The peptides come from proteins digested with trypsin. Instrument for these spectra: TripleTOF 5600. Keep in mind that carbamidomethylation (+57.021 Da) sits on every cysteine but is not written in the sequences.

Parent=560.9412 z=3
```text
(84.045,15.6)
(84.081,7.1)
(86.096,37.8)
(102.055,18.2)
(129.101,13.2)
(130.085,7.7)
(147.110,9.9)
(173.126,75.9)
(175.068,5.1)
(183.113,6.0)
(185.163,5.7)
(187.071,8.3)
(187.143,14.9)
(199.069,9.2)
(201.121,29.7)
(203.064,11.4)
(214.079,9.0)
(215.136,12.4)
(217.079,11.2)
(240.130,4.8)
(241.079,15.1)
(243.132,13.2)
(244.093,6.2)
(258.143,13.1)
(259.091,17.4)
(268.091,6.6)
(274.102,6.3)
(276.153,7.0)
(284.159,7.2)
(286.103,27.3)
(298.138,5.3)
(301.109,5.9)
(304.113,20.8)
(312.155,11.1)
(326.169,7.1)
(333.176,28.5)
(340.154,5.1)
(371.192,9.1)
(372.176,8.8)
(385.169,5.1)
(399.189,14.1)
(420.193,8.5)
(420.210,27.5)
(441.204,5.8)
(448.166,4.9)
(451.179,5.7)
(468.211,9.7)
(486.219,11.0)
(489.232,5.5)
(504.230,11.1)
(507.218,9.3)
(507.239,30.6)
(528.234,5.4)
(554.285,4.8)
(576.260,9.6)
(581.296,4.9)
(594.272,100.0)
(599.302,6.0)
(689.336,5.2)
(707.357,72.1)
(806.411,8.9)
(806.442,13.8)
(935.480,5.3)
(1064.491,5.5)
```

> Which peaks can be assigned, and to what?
{"y2+ +EK": 276.153, "y3+ +G": 333.176, "y4+ +S": 420.210, "y5+ +S": 507.239, "y6+ +S": 594.272, "y7+ +L": 707.357, "y8+ +V": 806.411, "y9+ +E": 935.480, "y10+ +E": 1064.491, "b2+ +SL": 201.121, "b5+ +SDT": 504.230, "y1-H2O+": 129.101, "y1-NH3+": 130.085, "y2-H2O+": 258.143, "y5-H2O+": 489.232, "y6-H2O+": 576.260, "y7-H2O+": 689.336, "b2-H2O+": 183.113, "b4-H2O+": 385.169, "b5-H2O+": 486.219, "b6-H2O+": 599.302, "a2+": 173.126, "int GE": 187.071, "int TL-CO": 187.143, "int DT-H2O": 199.069, "int SD": 203.064, "int TL": 215.136, "int DT": 217.079, "int EE-H2O": 241.079, "int LE": 243.132, "int EE": 259.091, "int SGE": 274.102, "int SDT-H2O": 286.103, "int SDT": 304.113, "int LEE": 372.176, "imm. E-H2O": 84.045, "imm. K-NH3": 84.081, "imm. L/I": 86.096, "imm. E": 102.055}

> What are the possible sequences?
SLSDTLEEVLSSSGEK
Confidence: near certain, 99%

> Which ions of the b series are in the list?
b2 and b5.

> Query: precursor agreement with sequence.
Calc. m/z 560.9440, error -5.0 ppm.

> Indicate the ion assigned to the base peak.
You are looking at y6+ at m/z 594.272, which corresponds to the last 6 residues (SSSGEK), charge 1+.

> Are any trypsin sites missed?
No.